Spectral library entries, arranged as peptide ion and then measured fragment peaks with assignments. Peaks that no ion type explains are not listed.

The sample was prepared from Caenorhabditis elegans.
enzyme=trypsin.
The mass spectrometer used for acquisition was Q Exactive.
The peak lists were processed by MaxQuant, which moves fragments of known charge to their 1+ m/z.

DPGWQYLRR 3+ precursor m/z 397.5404
159.091 7 immonium W
175.119 11 y1
185.092 16 a2
195.075 1 b2-H2O
213.086 11 b2
216.113 6 int(GW-CO)
244.109 1 int(GW)
304.187 4 y4²⁺
427.279 1 y3-NH3
481.255 2 y7-NH3²⁺
529.780 1 y8-NH3²⁺
590.340 1 y4-NH3
718.401 10 y5-NH3
735.427 18 y5
921.505 18 y6
978.527 100 y7
1075.578 7 y8
Match confidence: very high

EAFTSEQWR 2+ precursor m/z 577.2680
173.092 38 a2
175.119 19 y1
183.077 11 b2-H2O
201.087 25 b2
361.197 10 y2
489.259 11 y3
618.304 15 y4
705.331 100 y5
806.380 82 y6
953.451 40 y7
Match confidence: very high

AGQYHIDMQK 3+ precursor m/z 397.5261
147.113 65 y1
258.144 13 y2-NH3
275.170 9 y2
406.214 18 y3
414.211 9 int(YHI)
467.725 7 y7²⁺
486.207 16 int(GQYH)
521.238 24 y4
523.238 13 y8-NH3²⁺
529.243 11 int(YHID)
551.753 6 y9-NH3²⁺
560.265 14 y9²⁺
634.320 35 y5
771.385 100 y6
934.449 9 y7
Match confidence: very high

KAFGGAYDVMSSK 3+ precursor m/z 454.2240
147.112 23 y1
234.145 26 y2
276.135 19 int(AFG)
321.176 69 y3
452.215 72 y4
461.247 12 b5
504.291 11 a6
532.287 100 b6
551.289 59 y5
666.312 62 y6
810.380 36 b8
Match confidence: very high

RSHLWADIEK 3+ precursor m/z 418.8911
147.113 20 y1
159.091 57 immonium W
191.103 15 b3²⁺
243.133 4 int(IE)
244.140 3 b2
247.645 2 b4²⁺
258.123 2 int(WA)
258.145 13 y2-H2O
276.156 14 y2
300.154 3 int(ADI)
353.204 16 a3
364.174 2 b3-NH3
372.683 6 y6-NH3²⁺
373.148 12 int(WAD)
381.199 83 b3
389.239 17 y3
424.710 2 b7-H2O²⁺
429.200 2 int(ADIE)
466.287 21 a4
494.282 44 b4
504.266 13 y4
575.302 33 y5
652.368 10 a5
680.362 19 b5
751.402 15 b6
761.386 25 y6
866.426 100 b7
1254.663 10 precursor
Match confidence: very high